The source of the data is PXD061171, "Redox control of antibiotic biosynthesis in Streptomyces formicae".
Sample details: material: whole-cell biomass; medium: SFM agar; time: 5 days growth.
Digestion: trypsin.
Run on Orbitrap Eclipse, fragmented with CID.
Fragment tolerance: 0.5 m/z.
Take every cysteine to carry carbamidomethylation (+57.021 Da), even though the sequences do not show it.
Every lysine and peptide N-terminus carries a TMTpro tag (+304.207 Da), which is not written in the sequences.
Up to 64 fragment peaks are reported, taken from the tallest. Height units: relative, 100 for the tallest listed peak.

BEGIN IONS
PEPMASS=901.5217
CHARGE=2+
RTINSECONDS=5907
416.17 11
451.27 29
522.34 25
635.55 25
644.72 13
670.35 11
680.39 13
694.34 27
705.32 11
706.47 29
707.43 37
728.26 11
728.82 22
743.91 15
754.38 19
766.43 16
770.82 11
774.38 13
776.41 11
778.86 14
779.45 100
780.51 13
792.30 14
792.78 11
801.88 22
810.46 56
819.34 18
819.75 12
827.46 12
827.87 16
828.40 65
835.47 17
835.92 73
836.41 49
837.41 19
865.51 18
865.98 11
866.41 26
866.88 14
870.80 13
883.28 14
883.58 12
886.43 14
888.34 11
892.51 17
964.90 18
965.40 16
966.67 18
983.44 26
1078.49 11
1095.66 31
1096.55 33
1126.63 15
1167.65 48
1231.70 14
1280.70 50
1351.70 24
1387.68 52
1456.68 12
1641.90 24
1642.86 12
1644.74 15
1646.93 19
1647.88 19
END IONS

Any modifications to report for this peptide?
No modification to report.

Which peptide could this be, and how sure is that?
TWDEFIALAK (confident, 99%)

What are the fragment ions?
m/z 451.27: y1
m/z 522.34: y2
m/z 635.55: y3
m/z 706.47: y4
m/z 966.67: y6
m/z 1095.66: y7
m/z 707.43: b3
m/z 836.41: b4
m/z 983.44: b5
m/z 1096.55: b6
m/z 1167.65: b7
m/z 1280.70: b8
m/z 1351.70: b9
m/z 965.40: b5-H2O
m/z 892.51: parent-H2O++
m/z 837.41: b4 13C